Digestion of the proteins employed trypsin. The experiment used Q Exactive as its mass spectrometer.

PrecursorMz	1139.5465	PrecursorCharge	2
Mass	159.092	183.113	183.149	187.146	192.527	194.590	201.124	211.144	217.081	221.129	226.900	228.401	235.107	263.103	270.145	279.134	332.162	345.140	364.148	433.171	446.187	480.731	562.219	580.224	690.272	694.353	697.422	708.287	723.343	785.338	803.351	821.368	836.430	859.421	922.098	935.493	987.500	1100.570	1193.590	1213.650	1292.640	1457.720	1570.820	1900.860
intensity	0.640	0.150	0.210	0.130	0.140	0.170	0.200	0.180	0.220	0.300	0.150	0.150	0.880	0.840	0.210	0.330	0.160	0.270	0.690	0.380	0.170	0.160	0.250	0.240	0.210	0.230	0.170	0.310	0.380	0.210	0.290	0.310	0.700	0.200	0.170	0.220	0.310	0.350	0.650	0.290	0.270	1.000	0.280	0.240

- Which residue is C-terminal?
  F, that is, phenylalanine.

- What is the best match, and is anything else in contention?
  DFTSEQIDEILQNHTEIVF (99%)

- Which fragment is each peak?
  859.421 y7 | 987.500 y8 | 1100.570 y9 | 1213.650 y10 | 1457.720 y12 | 1570.820 y13 | 263.103 b2 | 364.148 b3 | 580.224 b5 | 708.287 b6 | 821.368 b7 | 1900.860 b16 | 433.171 b4-H2O | 562.219 b5-H2O | 690.272 b6-H2O | 803.351 b7-H2O | 235.107 a2 | 217.081 SE internal | 345.140 SEQ internal | 446.187 TSEQ internal

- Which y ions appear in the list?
  y7, y8, y9, y10, y12 and y13.

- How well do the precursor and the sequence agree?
  The m/z should be 1139.5473 in theory, so the error is -0.7 ppm.